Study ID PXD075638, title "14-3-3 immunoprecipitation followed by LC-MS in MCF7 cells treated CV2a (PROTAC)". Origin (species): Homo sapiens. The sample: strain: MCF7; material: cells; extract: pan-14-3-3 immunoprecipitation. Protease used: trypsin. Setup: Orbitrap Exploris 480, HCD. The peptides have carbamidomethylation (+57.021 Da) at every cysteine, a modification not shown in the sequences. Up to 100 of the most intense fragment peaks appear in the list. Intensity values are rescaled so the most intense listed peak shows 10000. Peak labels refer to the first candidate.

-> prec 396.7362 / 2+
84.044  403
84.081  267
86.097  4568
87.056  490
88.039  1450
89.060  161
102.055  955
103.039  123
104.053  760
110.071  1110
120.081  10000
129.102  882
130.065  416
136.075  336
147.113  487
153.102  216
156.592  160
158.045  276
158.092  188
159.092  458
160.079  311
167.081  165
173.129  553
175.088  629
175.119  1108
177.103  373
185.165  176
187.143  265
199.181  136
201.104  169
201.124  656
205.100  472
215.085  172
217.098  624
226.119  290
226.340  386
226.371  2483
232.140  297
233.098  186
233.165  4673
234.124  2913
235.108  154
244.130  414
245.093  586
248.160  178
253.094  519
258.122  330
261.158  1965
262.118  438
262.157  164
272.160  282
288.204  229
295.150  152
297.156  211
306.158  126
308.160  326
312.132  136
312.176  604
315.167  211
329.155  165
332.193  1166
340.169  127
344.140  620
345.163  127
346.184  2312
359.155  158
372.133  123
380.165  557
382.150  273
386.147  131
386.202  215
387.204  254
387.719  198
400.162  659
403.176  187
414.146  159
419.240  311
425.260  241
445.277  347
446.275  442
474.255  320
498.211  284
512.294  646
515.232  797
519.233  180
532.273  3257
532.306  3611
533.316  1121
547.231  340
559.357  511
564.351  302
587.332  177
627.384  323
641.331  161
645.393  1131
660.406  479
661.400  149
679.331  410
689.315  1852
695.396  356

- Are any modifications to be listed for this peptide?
  No modification to report.

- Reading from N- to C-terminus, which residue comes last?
  The residue is lysine (K).

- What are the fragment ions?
  147.113	y(1)
332.193	y(3)
445.277	y(4)
645.393	y(6)
261.158	b(2)
129.102	y(1)-H2O
244.130	y(2)-NH3
315.167	y(3)-NH3
627.384	y(6)-H2O
233.165	a(2)
272.160	int SLA
386.202	int SLAN
84.081	immonium K-NH3
86.097	immonium L/I
87.056	immonium N
120.081	immonium F

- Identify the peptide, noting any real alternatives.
  FLSLANK
Certainty: almost certain, 99%
Probable co-eluting peptide: HDFFESLHR (3+), giving y(1) 175.119, b(2) 253.094, y(2) 312.176, b(3) 400.162, y(3) 425.260, y(4) 512.294, b(4) 547.231